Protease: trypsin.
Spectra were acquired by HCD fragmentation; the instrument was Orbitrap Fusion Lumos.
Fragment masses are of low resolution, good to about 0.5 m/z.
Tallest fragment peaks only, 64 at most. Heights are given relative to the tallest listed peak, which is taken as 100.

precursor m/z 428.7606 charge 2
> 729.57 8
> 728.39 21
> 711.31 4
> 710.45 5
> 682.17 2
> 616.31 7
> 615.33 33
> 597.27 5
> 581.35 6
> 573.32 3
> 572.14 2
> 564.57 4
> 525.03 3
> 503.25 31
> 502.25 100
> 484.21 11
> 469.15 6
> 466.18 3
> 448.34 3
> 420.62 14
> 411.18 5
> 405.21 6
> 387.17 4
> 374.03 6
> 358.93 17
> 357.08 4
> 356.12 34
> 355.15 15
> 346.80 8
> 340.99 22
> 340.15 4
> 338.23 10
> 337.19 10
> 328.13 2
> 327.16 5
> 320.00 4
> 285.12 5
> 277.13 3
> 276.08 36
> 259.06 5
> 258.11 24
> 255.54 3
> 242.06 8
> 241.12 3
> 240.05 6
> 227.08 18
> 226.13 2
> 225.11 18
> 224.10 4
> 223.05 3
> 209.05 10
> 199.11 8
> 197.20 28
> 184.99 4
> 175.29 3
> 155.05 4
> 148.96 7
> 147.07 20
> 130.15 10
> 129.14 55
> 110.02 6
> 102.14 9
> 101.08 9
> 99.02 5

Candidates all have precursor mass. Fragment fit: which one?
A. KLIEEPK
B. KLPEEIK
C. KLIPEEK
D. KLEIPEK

C fits best.

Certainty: firm
Ion assignments: 147.07 y1, 276.08 y2, 405.21 y3, 502.25 y4, 615.33 y5, 728.39 y6, 242.06 b2, 355.15 b3, 581.35 b5, 129.14 y1-H2O, 258.11 y2-H2O, 387.17 y3-H2O, 484.21 y4-H2O, 597.27 y5-H2O, 224.10 b2-H2O, 225.11 b2-NH3, 337.19 b3-H2O, 101.08 a1, 327.16 a3, 503.25 y4 iso1, 616.31 y5 iso1, 729.57 y6 iso1